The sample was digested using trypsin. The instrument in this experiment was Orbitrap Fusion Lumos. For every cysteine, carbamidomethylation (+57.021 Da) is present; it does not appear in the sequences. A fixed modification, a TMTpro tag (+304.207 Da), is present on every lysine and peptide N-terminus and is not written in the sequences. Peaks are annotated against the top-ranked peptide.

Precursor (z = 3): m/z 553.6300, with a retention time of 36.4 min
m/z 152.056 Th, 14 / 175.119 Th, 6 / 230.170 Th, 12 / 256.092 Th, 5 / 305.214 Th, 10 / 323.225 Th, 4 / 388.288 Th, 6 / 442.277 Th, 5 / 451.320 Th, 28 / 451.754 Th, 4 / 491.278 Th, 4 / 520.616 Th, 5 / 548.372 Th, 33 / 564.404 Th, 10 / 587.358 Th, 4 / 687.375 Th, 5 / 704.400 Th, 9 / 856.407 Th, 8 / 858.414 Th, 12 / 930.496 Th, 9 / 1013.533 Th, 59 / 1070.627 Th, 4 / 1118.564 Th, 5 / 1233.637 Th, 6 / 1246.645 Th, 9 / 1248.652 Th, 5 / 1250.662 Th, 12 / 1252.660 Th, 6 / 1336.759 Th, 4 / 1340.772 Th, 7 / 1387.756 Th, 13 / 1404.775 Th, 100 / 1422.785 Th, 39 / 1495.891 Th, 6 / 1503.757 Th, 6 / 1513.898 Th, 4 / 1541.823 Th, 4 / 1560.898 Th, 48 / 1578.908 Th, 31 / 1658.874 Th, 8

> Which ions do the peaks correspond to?
305.214 cleaved tag, 451.320 y1, 491.278 b2, 548.372 y2, 687.375 b4-NH3, 704.400 b4, 930.496 b6, 1013.533 b7-H3PO4, 1070.627 y7-H3PO4, 1658.874 prec

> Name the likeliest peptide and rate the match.
GEGRPET[Phospho]PK
Est. probability: 99%